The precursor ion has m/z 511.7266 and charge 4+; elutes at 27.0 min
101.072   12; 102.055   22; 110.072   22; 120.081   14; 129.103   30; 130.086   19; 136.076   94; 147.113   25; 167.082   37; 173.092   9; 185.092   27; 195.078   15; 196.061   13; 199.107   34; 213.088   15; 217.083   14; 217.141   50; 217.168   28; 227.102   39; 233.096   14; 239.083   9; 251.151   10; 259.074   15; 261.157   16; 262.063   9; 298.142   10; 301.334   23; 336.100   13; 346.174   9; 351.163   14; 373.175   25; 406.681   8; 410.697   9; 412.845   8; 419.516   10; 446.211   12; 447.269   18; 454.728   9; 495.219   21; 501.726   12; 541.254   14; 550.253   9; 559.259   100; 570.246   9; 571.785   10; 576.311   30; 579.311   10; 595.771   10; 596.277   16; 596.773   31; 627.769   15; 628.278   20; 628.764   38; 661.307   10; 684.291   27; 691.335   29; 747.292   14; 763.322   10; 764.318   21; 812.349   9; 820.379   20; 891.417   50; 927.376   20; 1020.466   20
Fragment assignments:
147.113 y1 +K
447.269 y4 +GRS
576.311 y5 +E
691.335 y6 +D
346.174 y6^2+
820.379 y7 +E
410.697 y7^2+
891.417 y8 +A
446.211 y8^2+
1020.466 y9 +E
559.259 y10^2+ +P
373.175 y10^3+
570.246 b4
684.291 b5 +N
812.349 b6 +Q
406.681 b6^2+
927.376 b7 +D
129.103 y1-H2O
130.086 y1-NH3
501.726 y9-H2O^2+
550.253 y10-H2O^2+
239.083 a2
185.092 int(DP-CO)
199.107 int(PE-CO)
213.088 int(DP)
227.102 int(PE)
298.142 int(PEA)
101.072 Imm-Q
102.055 Imm-E
120.081 Imm-F
136.076 Imm-Y
Peptide call: YCRFNQDPEAEDEGRSK [almost certain]
Mods: none
Calculated mass: 2042.8752 Da
Precursor error: +1.0 ppm
Explained intensity: 57%
Bond coverage: 11 of 16
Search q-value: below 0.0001
Source protein: Arginyl-tRNA--protein transferase 1 (Ate1, Q9Z2A5)
Protein positions: 448-464
Species: Mus musculus

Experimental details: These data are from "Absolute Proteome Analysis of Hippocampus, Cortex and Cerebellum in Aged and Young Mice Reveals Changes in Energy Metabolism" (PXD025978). The biological material was derived from Mus musculus. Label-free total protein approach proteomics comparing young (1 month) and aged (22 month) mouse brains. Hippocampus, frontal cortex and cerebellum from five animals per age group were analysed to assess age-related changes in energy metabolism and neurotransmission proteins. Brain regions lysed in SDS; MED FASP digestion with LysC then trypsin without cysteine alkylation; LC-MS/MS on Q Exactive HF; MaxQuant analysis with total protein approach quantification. Proteins were subjected to digestion with trypsin. MS2 spectra: HCD, acquired on Q Exactive HF.